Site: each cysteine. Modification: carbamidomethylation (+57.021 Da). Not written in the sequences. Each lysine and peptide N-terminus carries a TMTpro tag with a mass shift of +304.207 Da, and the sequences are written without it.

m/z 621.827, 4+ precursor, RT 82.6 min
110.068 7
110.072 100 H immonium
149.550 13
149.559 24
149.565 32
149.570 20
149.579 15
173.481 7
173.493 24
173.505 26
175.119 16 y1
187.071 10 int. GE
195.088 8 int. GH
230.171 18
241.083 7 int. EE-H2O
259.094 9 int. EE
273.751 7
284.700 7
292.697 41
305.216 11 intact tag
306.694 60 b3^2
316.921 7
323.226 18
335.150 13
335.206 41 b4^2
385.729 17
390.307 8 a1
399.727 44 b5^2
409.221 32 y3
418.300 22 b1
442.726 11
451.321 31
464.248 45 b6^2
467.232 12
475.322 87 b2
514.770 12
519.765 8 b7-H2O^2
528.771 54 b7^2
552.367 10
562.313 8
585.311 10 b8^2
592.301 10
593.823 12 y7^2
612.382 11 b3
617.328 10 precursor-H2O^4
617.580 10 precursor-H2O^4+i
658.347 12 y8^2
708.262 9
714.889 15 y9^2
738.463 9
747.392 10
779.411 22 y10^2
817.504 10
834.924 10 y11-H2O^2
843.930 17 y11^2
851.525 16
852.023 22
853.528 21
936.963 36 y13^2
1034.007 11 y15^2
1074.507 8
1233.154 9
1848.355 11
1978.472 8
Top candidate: LGHGEEELETEKDFSR, probability 99%
Modifications: only the fixed ones
Share of listed intensity explained: 59%
Cleavages seen: 11 of 15
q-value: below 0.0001
Protein: RNA helicase aquarius (Aqr, Q8CFQ3)
Taxon: Mus musculus
Measured neutral mass: 2483.279 Da
Order not fixed by the main ion series: T10-D13, F14-S15

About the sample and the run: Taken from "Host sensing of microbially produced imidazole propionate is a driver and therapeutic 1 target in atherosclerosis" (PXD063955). The sample analysed here came from Mus musculus. Cells lysed in 2% SDS/TCEP buffer with protease and phosphatase inhibitors, boiled, clarified; protein digested and analysed by LC-MS/MS on an Orbitrap Fusion, likely isobaric-labelled multiplexes with peptide fractions. The digesting enzyme was trypsin. Mass spectrometer Orbitrap Fusion, fragmentation HCD.